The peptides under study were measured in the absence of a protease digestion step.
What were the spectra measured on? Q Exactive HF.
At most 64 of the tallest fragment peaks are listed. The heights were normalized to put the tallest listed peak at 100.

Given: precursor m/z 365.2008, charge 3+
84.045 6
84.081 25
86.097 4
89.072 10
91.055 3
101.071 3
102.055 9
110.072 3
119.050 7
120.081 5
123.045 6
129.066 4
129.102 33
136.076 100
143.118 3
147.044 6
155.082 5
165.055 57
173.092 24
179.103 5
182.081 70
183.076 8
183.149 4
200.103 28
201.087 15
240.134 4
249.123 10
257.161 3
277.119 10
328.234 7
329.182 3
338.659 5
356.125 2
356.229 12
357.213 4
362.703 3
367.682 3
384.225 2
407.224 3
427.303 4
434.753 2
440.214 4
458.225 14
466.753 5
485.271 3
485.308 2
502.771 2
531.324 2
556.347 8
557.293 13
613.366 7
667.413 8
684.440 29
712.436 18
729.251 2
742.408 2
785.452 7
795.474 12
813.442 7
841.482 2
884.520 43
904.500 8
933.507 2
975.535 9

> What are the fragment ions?
m/z 84.05: immonium E-H2O
m/z 84.08: immonium K-NH3
m/z 102.06: immonium E
m/z 136.08: immonium Y
m/z 173.09: a2
m/z 182.08: y1
m/z 183.08: b2-H2O
m/z 201.09: b2
m/z 257.16: internal-KGA
m/z 329.18: b3
m/z 356.23: internal-VKGA
m/z 357.21: internal-KEV
m/z 362.70: b7-H2O^2+
m/z 407.22: b8^2+
m/z 440.21: b4-H2O
m/z 458.23: b4
m/z 485.31: internal-KEVK
m/z 502.77: y9-H2O^2+
m/z 557.29: b5
m/z 742.41: b7
m/z 785.45: a8
m/z 813.44: b8

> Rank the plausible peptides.
AEKEVKGAVY, 99%

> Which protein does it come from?
DNA damage-binding protein 1 (DDB1, Q16531), residues 862 to 871.

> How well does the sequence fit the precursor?
From the calculated m/z, 365.2011, an error of -0.9 ppm follows.

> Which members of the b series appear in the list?
b2, b3, b4, b5, b7 and b8.

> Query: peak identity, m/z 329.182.
At m/z 329.182: b3, corresponding to the first 3 residues (AEK), charge 1+.